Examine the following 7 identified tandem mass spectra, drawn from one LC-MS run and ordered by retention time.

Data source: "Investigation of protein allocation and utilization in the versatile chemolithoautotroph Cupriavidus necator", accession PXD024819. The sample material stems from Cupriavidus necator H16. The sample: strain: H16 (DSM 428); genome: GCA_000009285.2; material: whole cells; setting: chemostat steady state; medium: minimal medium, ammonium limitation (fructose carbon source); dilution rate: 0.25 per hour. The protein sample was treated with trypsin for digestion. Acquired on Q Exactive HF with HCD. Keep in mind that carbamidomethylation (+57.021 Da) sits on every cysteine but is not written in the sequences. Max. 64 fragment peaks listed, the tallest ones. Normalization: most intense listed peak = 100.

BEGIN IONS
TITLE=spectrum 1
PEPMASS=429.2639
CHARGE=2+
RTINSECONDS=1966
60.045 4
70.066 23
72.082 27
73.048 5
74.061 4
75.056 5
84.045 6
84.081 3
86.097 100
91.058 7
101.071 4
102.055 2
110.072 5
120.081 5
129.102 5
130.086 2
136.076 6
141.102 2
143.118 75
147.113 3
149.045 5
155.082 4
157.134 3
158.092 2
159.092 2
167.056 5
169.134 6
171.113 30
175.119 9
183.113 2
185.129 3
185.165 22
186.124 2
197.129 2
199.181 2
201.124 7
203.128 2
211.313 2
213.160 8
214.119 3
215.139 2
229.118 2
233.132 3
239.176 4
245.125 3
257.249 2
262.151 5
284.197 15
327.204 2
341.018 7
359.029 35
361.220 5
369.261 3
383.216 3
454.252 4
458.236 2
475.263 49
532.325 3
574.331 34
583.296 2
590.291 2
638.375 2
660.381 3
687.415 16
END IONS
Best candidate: GILVNVSR
Match probability: 0.99
Modified residues: none; Monoisotopic mass: 856.5131 Da; Source protein: 2-hydroxyacid dehydrogenase (H16_A0679, Q0KDU4)
Matched peaks: 60.045 (immonium S); 72.082 (immonium V); 86.097 (immonium L/I); 143.118 (a(2)); 158.092 (y(1)-NH3); 171.113 (b(2)); 175.119 (y(1)); 185.165 (internal LV-CO); 186.124 (internal VN-CO); 213.160 (internal LV); 214.119 (internal VN); 245.125 (y(2)-NH3); 262.151 (y(2)); 284.197 (b(3)); 327.204 (internal LVN); 361.220 (y(3)); 458.236 (y(4)-NH3); 475.263 (y(4)); 574.331 (y(5)); 687.415 (y(6))

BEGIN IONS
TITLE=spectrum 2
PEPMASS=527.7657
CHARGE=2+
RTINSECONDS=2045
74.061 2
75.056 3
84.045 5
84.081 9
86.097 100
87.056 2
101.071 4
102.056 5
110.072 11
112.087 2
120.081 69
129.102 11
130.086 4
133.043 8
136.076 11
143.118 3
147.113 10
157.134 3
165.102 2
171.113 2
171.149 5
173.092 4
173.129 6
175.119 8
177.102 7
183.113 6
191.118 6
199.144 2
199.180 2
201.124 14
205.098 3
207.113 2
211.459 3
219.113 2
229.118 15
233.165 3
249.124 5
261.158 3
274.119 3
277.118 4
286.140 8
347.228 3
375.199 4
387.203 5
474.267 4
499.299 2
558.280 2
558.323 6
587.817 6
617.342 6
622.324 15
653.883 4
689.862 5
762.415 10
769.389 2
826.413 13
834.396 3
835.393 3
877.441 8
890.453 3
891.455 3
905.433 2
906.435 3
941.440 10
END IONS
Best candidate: IDGFGAM[Oxidation]SLK
Match probability: 0.99
Modified residues: oxidation on M7; Monoisotopic mass: 1053.5165 Da; Source protein: Alkylphosphonate uptake (H16_B1008, Q0K2H5)
Matched peaks: 84.081 (immonium K-NH3); 86.097 (immonium L/I); 120.081 (immonium F); 129.102 (y(1)-H2O); 130.086 (y(1)-NH3); 147.113 (y(1)); 177.102 (internal GF-CO); 201.124 (a(2)); 205.098 (internal GF); 229.118 (b(2)); 286.140 (b(3)); 347.228 (y(3)); 558.323 (y(6)-CH4SO); 622.324 (y(6)); 762.415 (y(8)-CH4SO); 769.389 (y(7)); 826.413 (y(8)); 877.441 (y(9)-CH4SO); 941.440 (y(9))

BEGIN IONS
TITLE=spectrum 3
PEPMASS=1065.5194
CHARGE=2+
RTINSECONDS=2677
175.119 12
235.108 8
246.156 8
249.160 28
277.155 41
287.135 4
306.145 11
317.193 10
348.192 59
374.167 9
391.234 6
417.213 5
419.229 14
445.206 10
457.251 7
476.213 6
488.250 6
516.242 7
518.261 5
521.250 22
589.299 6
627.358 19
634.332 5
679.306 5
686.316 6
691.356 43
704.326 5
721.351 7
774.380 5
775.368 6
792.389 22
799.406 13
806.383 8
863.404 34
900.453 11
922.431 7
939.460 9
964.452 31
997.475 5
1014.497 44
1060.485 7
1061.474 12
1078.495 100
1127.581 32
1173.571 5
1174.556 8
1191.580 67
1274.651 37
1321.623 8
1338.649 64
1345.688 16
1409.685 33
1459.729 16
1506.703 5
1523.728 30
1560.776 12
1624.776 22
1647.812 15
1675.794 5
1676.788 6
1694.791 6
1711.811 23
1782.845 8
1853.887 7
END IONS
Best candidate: IYAASTNAFINTGDGLGM[Oxidation]AAR
Match probability: 0.99
Modified residues: oxidation on M18; Monoisotopic mass: 2129.0212 Da; Source protein: Succinate dehydrogenase flavoprotein subunit (sdhA, Q0K8F9)
Matched peaks: 175.119 (y(1)); 235.108 (internal YA); 246.156 (y(2)); 249.160 (a(2)); 277.155 (b(2)); 287.135 (internal TNA); 306.145 (internal YAA); 317.193 (y(3)); 348.192 (b(3)); 374.167 (internal ASTN); 391.234 (a(4)); 419.229 (b(4)); 457.251 (y(5)-CH4SO); 488.250 (b(5)-H2O); 521.250 (y(5)); 589.299 (b(6)-H2O); 627.358 (y(7)-CH4SO); 634.332 (y(6)); 691.356 (y(7)); 704.326 (b(7)-NH3); 721.351 (b(7)); 774.380 (b(8)-H2O); 775.368 (b(8)-NH3); 792.389 (b(8)); 799.406 (y(9)-CH4SO); 806.383 (y(8)); 863.404 (y(9)); 900.453 (y(10)-CH4SO); 922.431 (b(9)-NH3); 939.460 (b(9)); 964.452 (y(10)); 1014.497 (y(11)-CH4SO); 1060.485 (y(11)-H2O); 1061.474 (y(11)-NH3); 1078.495 (y(11)); 1127.581 (y(12)-CH4SO); 1173.571 (y(12)-H2O); 1174.556 (y(12)-NH3); 1191.580 (y(12)); 1274.651 (y(13)-CH4SO); 1321.623 (y(13)-NH3); 1338.649 (y(13)); 1345.688 (y(14)-CH4SO); 1409.685 (y(14)); 1459.729 (y(15)-CH4SO); 1506.703 (y(15)-NH3); 1523.728 (y(15)); 1560.776 (y(16)-CH4SO); 1624.776 (y(16)); 1647.812 (y(17)-CH4SO); 1694.791 (y(17)-NH3); 1711.811 (y(17)); 1782.845 (y(18)); 1853.887 (y(19))

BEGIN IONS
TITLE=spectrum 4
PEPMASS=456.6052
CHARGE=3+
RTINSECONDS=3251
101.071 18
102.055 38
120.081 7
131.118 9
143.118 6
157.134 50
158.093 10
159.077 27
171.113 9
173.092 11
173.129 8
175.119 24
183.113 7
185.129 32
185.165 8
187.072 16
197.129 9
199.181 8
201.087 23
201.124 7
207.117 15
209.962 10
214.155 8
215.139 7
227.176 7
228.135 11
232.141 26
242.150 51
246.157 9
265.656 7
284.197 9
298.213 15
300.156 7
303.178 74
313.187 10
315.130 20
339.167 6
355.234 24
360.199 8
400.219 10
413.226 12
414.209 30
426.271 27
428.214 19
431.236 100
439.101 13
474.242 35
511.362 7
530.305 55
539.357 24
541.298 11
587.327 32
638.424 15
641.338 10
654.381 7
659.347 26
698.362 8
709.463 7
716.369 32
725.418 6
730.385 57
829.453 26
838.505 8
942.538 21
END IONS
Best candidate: ALLQLVAEVQAGR
Match probability: 0.99
Modified residues: none; Monoisotopic mass: 1366.7932 Da; Source protein: Aminopeptidase N (pepN, Q0KCX9)
Matched peaks: 101.071 (immonium Q); 102.055 (immonium E); 143.118 (internal VA-CO); 157.134 (a(2)); 158.093 (y(1)-NH3); 171.113 (internal VA); 173.092 (internal AE-CO); 175.119 (y(1)); 185.129 (b(2)); 199.181 (internal LL-CO); 201.087 (internal AE); 214.155 (internal LQ-CO); 227.176 (internal LL); 228.135 (internal VQ); 232.141 (y(2)); 242.150 (internal LQ); 265.656 (y(5)²⁺); 284.197 (internal LVA); 298.213 (b(3)); 300.156 (internal VAE); 303.178 (y(3)); 355.234 (internal LLQ); 413.226 (y(4)-H2O); 414.209 (y(4)-NH3); 426.271 (b(4)); 431.236 (y(4)); 511.362 (a(5)); 530.305 (y(5)); 539.357 (b(5)); 638.424 (b(6)); 641.338 (y(6)-H2O); 659.347 (y(6)); 709.463 (b(7)); 730.385 (y(7)); 829.453 (y(8)); 838.505 (b(8)); 942.538 (y(9))
Likely also present: DAAGILLEINNAR, charge 3, m/z 457.25; its peaks: 187.072 (b(2)); 246.157 (y(2)); 315.130 (b(4)); 360.199 (y(3)); 428.214 (b(5)); 474.242 (y(4)); 541.298 (b(6)); 587.327 (y(5)); 654.381 (b(7)); 716.369 (y(6))

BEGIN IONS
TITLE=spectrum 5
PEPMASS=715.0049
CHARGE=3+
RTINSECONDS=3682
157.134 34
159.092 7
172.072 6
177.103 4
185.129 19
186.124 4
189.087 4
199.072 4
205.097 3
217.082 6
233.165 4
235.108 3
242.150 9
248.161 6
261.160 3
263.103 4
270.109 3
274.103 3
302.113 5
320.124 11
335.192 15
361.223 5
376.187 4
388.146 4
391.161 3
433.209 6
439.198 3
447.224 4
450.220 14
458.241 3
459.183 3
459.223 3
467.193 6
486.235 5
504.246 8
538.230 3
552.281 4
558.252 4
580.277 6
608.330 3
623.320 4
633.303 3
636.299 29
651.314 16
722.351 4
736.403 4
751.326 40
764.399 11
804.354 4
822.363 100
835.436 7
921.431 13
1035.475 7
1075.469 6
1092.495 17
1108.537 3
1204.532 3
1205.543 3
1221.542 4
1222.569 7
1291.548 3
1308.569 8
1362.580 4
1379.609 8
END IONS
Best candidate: ALGFDFIASEGNVADWDSTK
Match probability: 0.99
Modified residues: none; Monoisotopic mass: 2141.9906 Da; Source protein: Acetoacetyl-CoA reductase (phaB, P14697)
Matched peaks: 157.134 (a(2)); 172.072 (internal GN); 177.103 (internal GF-CO); 185.129 (b(2)); 189.087 (internal ST); 199.072 (internal SE-H2O); 205.097 (internal GF); 217.082 (internal SE); 233.165 (internal FI-CO); 235.108 (internal FD-CO); 242.150 (b(3)); 248.161 (y(2)); 261.160 (internal FI); 263.103 (internal FD); 274.103 (internal SEG); 302.113 (internal DW); 320.124 (internal GFD); 335.192 (y(3)); 376.187 (internal DFI); 388.146 (internal SEGN); 433.209 (internal LGFD); 447.224 (internal DFIA); 450.220 (y(4)); 467.193 (internal GFDF); 486.235 (b(5)-H2O); 504.246 (b(5)); 623.320 (a(6)); 633.303 (b(6)-H2O); 636.299 (y(5)); 651.314 (b(6)); 736.403 (a(7)); 751.326 (y(6)); 764.399 (b(7)); 804.354 (y(7)-H2O); 822.363 (y(7)); 835.436 (b(8)); 921.431 (y(8)); 1035.475 (y(9)); 1075.469 (y(10)-NH3); 1092.495 (y(10)); 1108.537 (b(11)); 1205.543 (b(12)-NH3); 1221.542 (y(11)); 1222.569 (b(12)); 1291.548 (y(12)-NH3); 1308.569 (y(12)); 1362.580 (y(13)-NH3); 1379.609 (y(13))

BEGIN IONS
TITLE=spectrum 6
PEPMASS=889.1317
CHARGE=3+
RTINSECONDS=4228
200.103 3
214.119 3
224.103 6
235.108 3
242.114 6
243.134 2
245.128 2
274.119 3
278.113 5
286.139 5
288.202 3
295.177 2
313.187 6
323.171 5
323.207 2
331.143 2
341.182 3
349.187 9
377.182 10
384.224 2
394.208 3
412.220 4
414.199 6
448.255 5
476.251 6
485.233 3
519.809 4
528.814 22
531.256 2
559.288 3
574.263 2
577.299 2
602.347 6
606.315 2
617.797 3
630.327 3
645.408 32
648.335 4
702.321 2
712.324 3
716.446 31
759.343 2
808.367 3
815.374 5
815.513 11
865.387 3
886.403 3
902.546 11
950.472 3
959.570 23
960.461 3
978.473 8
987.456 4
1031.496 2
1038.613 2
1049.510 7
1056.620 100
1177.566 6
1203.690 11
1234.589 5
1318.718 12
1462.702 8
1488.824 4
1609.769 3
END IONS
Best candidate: YGGVVTACGLAQGLDFPGSVAPFILR
Match probability: 0.99
Modified residues: only the fixed ones; Monoisotopic mass: 2664.3734 Da; Source protein: Alcohol dehydrogenase (H16_A3330, Q0K6H2)
Matched peaks: 200.103 (internal AQ); 214.119 (internal GGV); 224.103 (internal PGS-H2O); 242.114 (internal PGS); 245.128 (internal FP); 278.113 (b(3)); 286.139 (internal GLD); 288.202 (y(2)); 313.187 (internal LAQ); 323.207 (y(5)²⁺); 331.143 (internal CGL); 341.182 (internal PGSV); 349.187 (a(4)); 377.182 (b(4)); 412.220 (internal PGSVA); 414.199 (internal QGLD); 448.255 (a(5)); 476.251 (b(5)); 519.809 (y(10)-H2O²⁺); 528.814 (y(10)²⁺); 559.288 (b(6)-H2O); 577.299 (b(6)); 602.347 (y(11)²⁺); 630.327 (b(7)-H2O); 645.408 (y(5)); 648.335 (b(7)); 716.446 (y(6)); 808.367 (b(8)); 815.513 (y(7)); 865.387 (b(9)); 902.546 (y(8)); 950.472 (a(10)); 959.570 (y(9)); 960.461 (b(10)-H2O); 978.473 (b(10)); 1031.496 (b(11)-H2O); 1038.613 (y(10)-H2O); 1049.510 (b(11)); 1056.620 (y(10)); 1177.566 (b(12)); 1203.690 (y(11)); 1234.589 (b(13)); 1318.718 (y(12)); 1462.702 (b(15)); 1488.824 (y(14)); 1609.769 (b(16))

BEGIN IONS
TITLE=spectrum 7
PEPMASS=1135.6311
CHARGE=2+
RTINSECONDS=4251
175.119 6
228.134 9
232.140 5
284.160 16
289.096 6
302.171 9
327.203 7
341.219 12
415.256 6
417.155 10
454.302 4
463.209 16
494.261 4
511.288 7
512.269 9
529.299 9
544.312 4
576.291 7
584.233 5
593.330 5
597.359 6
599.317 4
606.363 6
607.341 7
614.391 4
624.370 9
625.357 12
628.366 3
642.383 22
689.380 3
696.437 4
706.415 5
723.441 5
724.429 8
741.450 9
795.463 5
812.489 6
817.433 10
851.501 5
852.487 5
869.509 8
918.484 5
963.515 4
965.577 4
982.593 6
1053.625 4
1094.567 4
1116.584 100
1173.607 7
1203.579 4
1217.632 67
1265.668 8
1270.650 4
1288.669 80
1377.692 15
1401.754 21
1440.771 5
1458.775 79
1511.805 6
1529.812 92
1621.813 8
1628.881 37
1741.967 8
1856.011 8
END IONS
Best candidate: STLLNLVAGLATPTTGALICAGR
Match probability: 0.99
Modified residues: only the fixed ones; Monoisotopic mass: 2269.2464 Da; Source protein: ABC transporter ATP-binding protein (H16_A0357, Q0KER3)
Matched peaks: 175.119 (y(1)); 228.134 (internal LN); 232.140 (y(2)); 284.160 (b(3)-H2O); 289.096 (internal CAG); 302.171 (b(3)); 327.203 (internal NLV); 341.219 (internal LLN); 415.256 (b(4)); 454.302 (internal LLNL); 463.209 (y(4)); 511.288 (b(5)-H2O); 512.269 (b(5)-NH3); 529.299 (b(5)); 576.291 (y(5)); 614.391 (a(6)); 624.370 (b(6)-H2O); 625.357 (b(6)-NH3); 642.383 (b(6)); 689.380 (y(6)); 723.441 (b(7)-H2O); 724.429 (b(7)-NH3); 741.450 (b(7)); 795.463 (b(8)-NH3); 812.489 (b(8)); 817.433 (y(8)); 851.501 (b(9)-H2O); 852.487 (b(9)-NH3); 869.509 (b(9)); 918.484 (y(9)); 982.593 (b(10)); 1053.625 (b(11)); 1116.584 (y(11)); 1217.632 (y(12)); 1270.650 (y(13)-H2O); 1288.669 (y(13)); 1401.754 (y(14)); 1440.771 (y(15)-H2O); 1458.775 (y(15)); 1511.805 (y(16)-H2O); 1529.812 (y(16)); 1628.881 (y(17)); 1741.967 (y(18)); 1856.011 (y(19))